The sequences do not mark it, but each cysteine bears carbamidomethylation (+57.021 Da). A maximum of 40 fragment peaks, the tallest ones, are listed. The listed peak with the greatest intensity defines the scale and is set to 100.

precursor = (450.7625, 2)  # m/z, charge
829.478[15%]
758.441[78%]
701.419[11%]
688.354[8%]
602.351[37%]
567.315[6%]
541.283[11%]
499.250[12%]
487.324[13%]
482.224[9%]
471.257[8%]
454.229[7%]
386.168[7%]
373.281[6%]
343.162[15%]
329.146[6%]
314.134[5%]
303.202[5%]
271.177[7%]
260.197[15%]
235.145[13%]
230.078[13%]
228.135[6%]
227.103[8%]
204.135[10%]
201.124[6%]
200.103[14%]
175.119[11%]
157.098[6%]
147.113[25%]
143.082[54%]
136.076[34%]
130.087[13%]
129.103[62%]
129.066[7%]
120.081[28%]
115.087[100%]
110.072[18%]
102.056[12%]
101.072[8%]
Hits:
* AAGVDNLLK 0.99
Chemical formula: C39H69N11O13; Precursor mass error: +3.1 ppm; Bonds covered: 8 of 8; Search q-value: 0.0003; Source protein: Alpha-adducin-like (LOC116296815, A0A6P8HWJ8); Position in protein: 306-314; Measured neutral mass: 899.510 Da; Peptide ends: one end was not made by the enzyme; Stretches of unproven order: none
Fragment matches: 101.072 [int AG-CO] | 115.087 [a2] | 129.066 [int AG] | 129.103 [y1-H2O] | 130.087 [y1-NH3] | 143.082 [b2] | 147.113 [y1] | 157.098 [int GV] | 200.103 [b3] | 228.135 [int NL] | 230.078 [int DN] | 260.197 [y2] | 329.146 [int VDN] | 343.162 [int DNL] | 373.281 [y3] | 386.168 [int GVDN] | 487.324 [y4] | 602.351 [y5] | 701.419 [y6] | 758.441 [y7] | 829.478 [y8]

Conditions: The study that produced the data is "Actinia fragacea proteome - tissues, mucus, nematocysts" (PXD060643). The biological material was derived from Actinia fragacea. Experimental condition: extract: SDT buffer protein extract, trypsin digest. Proteolytic enzyme: trypsin. Measured on Q Exactive HF (HCD).